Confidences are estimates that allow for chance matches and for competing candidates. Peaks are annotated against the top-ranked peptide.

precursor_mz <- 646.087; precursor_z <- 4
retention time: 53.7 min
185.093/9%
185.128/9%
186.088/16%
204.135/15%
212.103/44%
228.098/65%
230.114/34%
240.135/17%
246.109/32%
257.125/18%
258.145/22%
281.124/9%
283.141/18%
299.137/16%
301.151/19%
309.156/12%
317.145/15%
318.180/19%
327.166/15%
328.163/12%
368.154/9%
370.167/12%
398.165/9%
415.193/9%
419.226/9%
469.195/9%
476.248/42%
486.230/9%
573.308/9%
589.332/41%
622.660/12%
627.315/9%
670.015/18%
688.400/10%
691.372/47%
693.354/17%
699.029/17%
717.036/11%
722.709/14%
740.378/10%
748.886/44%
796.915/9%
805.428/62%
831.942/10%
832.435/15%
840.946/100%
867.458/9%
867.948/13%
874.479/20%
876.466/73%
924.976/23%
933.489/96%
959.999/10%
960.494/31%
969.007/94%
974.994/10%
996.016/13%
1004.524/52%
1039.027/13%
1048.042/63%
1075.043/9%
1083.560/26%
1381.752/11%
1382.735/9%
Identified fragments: 204.14 -> y2 +GK | 318.18 -> y3 +N | 419.23 -> y4 +T | 476.25 -> y5 +G | 589.33 -> y6 +L | 688.40 -> y7 +V | 874.48 -> y8 +W | 573.31 -> y10^2+ +RD | 691.37 -> y12^2+ +HV | 748.89 -> y13^2+ +D | 805.43 -> y14^2+ +I | 840.95 -> y15^2+ +A | 876.47 -> y16^2+ +A | 933.49 -> y17^2+ +N | 622.66 -> y17^3+ | 969.01 -> y18^2+ +A | 1004.52 -> y19^2+ +A | 670.02 -> y19^3+ | 1048.04 -> y20^2+ +S | 699.03 -> y20^3+ | 1083.56 -> y21^2+ +A | 722.71 -> y21^3+ | 258.15 -> b3 +GLS | 796.92 -> b17^2+ | 301.15 -> y3-NH3 | 230.11 -> y5-NH3^2+ | 740.38 -> y13-NH3^2+ | 831.94 -> y15-H2O^2+ | 832.44 -> y15-NH3^2+ | 867.46 -> y16-H2O^2+ | 867.95 -> y16-NH3^2+ | 924.98 -> y17-NH3^2+ | 960.00 -> y18-H2O^2+ | 960.49 -> y18-NH3^2+ | 996.02 -> y19-NH3^2+ | 1039.03 -> y20-H2O^2+ | 1075.04 -> y21-NH3^2+ | 240.14 -> b3-H2O | 327.17 -> b4-H2O | 627.32 -> b8-H2O | 185.13 -> internal AI | 186.09 -> internal AN | 228.10 -> internal SSA-H2O | 246.11 -> internal SSA | 257.13 -> internal AAN | 317.15 -> internal SSAA | 328.16 -> internal AANA
First choice: GLSSAASAANAAIDHVRDWVLGTNGK
Match confidence: confident, 99%
Competing matches: none found
Modified residues: none
Theoretical neutral mass: 2580.3045 Da
Matched intensity: 86%
Bonds covered: 20 of 25
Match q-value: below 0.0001

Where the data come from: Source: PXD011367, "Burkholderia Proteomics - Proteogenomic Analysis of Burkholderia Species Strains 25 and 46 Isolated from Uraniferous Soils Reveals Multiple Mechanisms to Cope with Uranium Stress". The analysed material came from Burkholderia sp. H5.7(2011). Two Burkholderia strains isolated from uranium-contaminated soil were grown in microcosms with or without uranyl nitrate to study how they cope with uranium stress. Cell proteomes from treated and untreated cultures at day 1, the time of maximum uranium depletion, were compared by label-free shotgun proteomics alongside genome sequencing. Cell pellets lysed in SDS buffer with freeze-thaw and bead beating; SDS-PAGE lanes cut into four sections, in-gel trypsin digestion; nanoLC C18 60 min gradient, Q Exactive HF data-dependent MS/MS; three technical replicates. Enzymatic digestion was performed using trypsin.